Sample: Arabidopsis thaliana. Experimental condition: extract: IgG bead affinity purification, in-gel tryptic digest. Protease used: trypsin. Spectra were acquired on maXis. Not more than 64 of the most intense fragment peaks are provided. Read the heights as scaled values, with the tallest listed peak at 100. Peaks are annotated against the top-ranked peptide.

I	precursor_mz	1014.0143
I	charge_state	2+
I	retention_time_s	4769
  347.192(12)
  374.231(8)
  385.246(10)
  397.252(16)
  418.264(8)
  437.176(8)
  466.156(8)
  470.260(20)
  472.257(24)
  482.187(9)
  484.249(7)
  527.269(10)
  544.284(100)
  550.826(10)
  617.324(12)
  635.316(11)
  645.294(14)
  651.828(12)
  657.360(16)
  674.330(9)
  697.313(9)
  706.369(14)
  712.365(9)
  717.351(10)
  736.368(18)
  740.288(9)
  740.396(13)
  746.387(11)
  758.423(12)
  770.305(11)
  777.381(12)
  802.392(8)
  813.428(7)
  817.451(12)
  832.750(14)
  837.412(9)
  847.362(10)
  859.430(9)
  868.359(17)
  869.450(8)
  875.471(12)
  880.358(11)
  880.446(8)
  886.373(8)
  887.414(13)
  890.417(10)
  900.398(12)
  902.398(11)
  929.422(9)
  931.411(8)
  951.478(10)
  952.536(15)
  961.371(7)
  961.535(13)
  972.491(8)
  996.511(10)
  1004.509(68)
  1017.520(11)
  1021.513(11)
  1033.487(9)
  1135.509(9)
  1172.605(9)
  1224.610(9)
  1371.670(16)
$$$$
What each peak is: 544.284 is y5+, 657.360 is y6+ +I, 875.471 is y8+ +AF, 1004.509 is y9+ +E, 472.257 is b5+, 635.316 is b6+ +Y, 736.368 is b7+ +T, 837.412 is b8+ +T, 1172.605 is y11-H2O+
Putative IDs: {"[Delta:H(2)C(2)]-FAGGLYTTSVEAFIPNTGR": "low, 40%"}
Neutral mass: 2026.014 Da